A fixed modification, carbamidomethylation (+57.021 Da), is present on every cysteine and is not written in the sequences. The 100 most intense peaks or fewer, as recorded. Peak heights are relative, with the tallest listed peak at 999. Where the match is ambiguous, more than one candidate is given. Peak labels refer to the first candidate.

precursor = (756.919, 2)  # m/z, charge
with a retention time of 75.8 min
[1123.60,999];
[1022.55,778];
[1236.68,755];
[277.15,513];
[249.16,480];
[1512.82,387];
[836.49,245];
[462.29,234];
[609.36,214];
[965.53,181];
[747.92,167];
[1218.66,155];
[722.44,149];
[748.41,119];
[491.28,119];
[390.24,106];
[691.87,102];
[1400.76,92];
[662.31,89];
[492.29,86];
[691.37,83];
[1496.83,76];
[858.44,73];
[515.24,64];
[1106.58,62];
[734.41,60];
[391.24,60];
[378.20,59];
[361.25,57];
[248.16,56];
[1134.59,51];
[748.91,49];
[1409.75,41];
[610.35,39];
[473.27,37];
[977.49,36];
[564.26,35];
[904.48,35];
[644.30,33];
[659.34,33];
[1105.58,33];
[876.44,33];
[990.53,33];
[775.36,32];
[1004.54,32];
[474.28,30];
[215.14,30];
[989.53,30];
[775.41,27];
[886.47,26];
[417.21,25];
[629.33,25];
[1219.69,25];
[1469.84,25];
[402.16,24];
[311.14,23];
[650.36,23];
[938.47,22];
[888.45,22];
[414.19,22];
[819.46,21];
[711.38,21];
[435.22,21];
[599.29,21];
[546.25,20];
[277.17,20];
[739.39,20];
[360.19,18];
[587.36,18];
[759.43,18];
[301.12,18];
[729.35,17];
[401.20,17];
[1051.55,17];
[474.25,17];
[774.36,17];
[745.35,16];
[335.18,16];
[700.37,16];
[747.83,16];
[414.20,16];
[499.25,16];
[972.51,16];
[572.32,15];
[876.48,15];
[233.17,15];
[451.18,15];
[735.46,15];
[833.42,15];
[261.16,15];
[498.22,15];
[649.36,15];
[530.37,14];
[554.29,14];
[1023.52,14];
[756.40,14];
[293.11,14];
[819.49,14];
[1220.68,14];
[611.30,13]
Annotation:
248.16 → y2 +TK
361.25 → y3 +I
462.29 → y4 +T
609.36 → y5 +F
722.44 → y6 +L
836.49 → y7 +N
965.53 → y8 +E
1022.55 → y9 +G
1123.60 → y10 +T
1236.68 → y11 +L
700.37 → y12(2+) +Y
277.15 → b2 +LY
390.24 → b3 +L
491.28 → b4 +T
904.48 → b8
1051.55 → b9 +F
819.46 → y7-NH3
474.25 → y8-H2O(2+)
1004.54 → y9-H2O
1105.58 → y10-H2O
1106.58 → y10-NH3
1218.66 → y11-H2O
691.37 → y12-H2O(2+)
691.87 → y12-NH3(2+)
473.27 → b4-H2O
659.34 → b6-H2O
774.36 → b7-NH3
886.47 → b8-H2O
1134.59 → b10-H2O
249.16 → a2
876.48 → a8
747.92 → p-H2O(2+)
215.14 → internal-LT
233.17 → internal-LF-CO
261.16 → internal-LF
301.12 → internal-GEN
378.20 → internal-YLT
401.20 → internal-LTGE
402.16 → internal-TGEN
435.22 → internal-YLTG
391.24 → b3 M+1
Peptide: LYLTGENLFTITK
Reliability: 99%
Also possible: -
PTMs: none
Chemical formula: C71H113N15O21
Theoretical neutral mass: 1511.8235 Da
Cleavages seen: 11 of 12
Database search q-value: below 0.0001
Measured neutral mass: 1511.823 Da
Residues the ladder does not order: T12-K13

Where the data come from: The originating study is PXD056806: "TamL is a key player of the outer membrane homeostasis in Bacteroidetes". Sampled organism(s): Flavobacterium johnsoniae. Digestion was done with trypsin. Instrument = timsTOF Pro.